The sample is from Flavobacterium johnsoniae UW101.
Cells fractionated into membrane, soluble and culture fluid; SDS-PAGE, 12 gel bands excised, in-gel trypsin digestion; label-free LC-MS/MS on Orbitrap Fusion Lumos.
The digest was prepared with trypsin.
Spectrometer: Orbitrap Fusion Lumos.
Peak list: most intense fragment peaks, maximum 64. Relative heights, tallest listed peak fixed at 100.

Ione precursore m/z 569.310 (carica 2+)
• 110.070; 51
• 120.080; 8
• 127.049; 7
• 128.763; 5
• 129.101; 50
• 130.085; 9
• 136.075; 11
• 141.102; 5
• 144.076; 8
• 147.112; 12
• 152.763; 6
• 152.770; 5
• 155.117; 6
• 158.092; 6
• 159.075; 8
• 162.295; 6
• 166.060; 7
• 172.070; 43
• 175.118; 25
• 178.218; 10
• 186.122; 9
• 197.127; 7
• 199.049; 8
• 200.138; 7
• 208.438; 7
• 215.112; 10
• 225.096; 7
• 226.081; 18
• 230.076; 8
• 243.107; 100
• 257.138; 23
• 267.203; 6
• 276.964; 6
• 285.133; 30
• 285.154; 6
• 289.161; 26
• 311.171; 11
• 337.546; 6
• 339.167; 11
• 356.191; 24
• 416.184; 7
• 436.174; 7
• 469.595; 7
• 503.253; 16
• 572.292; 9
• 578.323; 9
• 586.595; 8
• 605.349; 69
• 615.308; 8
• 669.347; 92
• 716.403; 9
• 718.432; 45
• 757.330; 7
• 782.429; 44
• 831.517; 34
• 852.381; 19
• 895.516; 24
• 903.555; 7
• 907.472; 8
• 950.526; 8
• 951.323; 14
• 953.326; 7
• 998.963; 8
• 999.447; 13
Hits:
1. NGAILPM[Oxidation]LHR (99%)
Molecular formula: C49H84N16O13S
Bond coverage: 6 of 9
Protein match: TonB-dependent transporter Oar-like beta-barrel domain-containing protein (Fjoh_3841, A5FD66)
Position in protein: 993-1002
Measured neutral mass: 1136.605 Da
Annotation: 110.070: imm(H), 144.076: a2, 158.092: y1-NH3, 172.070: b2, 175.118: y1, 215.112: a3, 225.096: b3-H2O, 226.081: b3-NH3, 243.107: b3, 339.167: b4-NH3, 356.191: b4, 572.292: y4, 605.349: y5-CH4SO, 669.347: y5, 718.432: y6-CH4SO, 782.429: y6, 831.517: y7-CH4SO, 895.516: y7